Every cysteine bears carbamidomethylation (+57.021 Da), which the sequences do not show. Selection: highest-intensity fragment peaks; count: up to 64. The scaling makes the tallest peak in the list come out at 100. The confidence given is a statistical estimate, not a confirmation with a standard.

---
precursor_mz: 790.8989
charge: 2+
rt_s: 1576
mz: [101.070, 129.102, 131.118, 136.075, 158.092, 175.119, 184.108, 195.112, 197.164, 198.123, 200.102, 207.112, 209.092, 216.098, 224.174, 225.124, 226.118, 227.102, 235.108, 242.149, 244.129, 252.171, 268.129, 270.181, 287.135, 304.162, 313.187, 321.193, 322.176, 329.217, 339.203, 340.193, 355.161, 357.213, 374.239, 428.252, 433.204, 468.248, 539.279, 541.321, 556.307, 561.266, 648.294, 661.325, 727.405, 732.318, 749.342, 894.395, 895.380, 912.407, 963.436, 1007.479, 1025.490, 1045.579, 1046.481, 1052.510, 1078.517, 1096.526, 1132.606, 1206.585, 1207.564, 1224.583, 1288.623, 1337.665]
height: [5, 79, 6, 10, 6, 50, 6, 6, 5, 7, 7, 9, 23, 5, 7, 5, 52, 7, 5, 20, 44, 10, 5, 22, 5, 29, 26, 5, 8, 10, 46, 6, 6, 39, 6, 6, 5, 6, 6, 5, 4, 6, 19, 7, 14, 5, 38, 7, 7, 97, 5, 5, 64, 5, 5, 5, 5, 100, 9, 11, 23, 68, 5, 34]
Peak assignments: y1 = 175.119, y2 = 304.162, y3 = 433.204, y4 = 561.266, y5 = 648.294, y6 = 749.342, y7 = 912.407, y8 = 1025.490, y9 = 1096.526, y10 = 1224.583, y11 = 1337.665, b2 = 244.129, b3 = 357.213, b5 = 556.307, y1-NH3 = 158.092, y2-NH3 = 287.135, y6-NH3 = 732.318, y7-H2O = 894.395, y7-NH3 = 895.380, y8-H2O = 1007.479, y9-H2O = 1078.517, y10-H2O = 1206.585, y10-NH3 = 1207.564, b2-H2O = 226.118, b2-NH3 = 227.102, b3-H2O = 339.203, b4-NH3 = 468.248, b5-NH3 = 539.279, a3 = 329.217, internal QA = 200.102, internal SQ = 216.098, internal LQ = 242.149, internal LQA = 313.187, immonium Q = 101.070, immonium Y = 136.075
Shortlist: {"DKLQAIYTSQEER": "99%"}
PTMs: none
Theoretical neutral mass: 1579.7842 Da
Precursor error: -0.6 ppm
Intensity explained: 75%
Bonds covered: 11 of 12
Precursor neutral mass: 1579.783 Da
Order not fixed by the main ion series: D1-K2

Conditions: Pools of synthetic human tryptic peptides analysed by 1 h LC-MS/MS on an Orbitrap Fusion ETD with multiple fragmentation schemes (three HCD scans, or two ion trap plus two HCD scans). Conditions of this sample: run type: standard. Fragmentation was done with HCD. The peptides are synthetic standards.